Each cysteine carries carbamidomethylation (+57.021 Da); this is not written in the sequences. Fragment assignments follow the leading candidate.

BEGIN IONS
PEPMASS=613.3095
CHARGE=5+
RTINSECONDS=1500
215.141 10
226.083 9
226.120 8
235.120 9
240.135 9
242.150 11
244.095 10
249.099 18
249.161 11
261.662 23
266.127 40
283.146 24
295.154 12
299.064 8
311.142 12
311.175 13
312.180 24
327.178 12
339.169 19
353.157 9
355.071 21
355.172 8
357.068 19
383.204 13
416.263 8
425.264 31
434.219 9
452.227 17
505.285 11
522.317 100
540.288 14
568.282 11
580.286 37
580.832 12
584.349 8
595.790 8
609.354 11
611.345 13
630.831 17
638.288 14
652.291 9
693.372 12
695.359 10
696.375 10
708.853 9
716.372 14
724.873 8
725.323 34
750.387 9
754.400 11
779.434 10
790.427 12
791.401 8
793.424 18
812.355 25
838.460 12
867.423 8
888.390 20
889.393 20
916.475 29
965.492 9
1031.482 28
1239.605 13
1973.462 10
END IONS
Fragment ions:
y2+ +HR: 312.180
y3+ +L: 425.264
y4+ +P: 522.317
y4++: 261.662
y5+ +S: 609.354
y6+ +S: 696.375
y8+ +YG: 916.475
y9+ +D: 1031.482
b2+ +HQ: 266.127
b3+ +S: 353.157
b4+ +V: 452.227
b5+ +Q: 580.286
b6+ +L: 693.372
b7+ +P: 790.427
b11++: 630.831
b12++ +E: 695.359
y2-NH3+: 295.154
y4-NH3+: 505.285
b2-NH3+: 249.099
b4-H2O+: 434.219
int LT: 215.141
int QL: 242.150
int DQ: 244.095
int PRE: 383.204
Sequence: HQSVQLPREGQEDQGLTKDYGSSPLHR (confidence 0.99)
Modifications: none
Elemental formula: C129H204N42O45
Share of listed intensity explained: 49%
Bonds covered: 15 of 26
Source protein: Polypyrimidine tract-binding protein 1 (Ptbp1, P17225)
Species: Mus musculus
Stretches of unproven order: H1-Q2, R8-Q11, D13-K18, Y20-G21, H26-R27

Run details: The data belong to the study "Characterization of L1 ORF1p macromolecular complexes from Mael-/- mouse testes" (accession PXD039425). Sample organism: Mus musculus. Experimental condition: strain: C57BL/6; material: testis extract; genotype: Mael knockout; time: 3 months of age; treatment: anti-ORF1p immunoprecipitation; rnase treatment: none. Proteolysis: trypsin. Data were collected with HCD fragmentation on Q Exactive.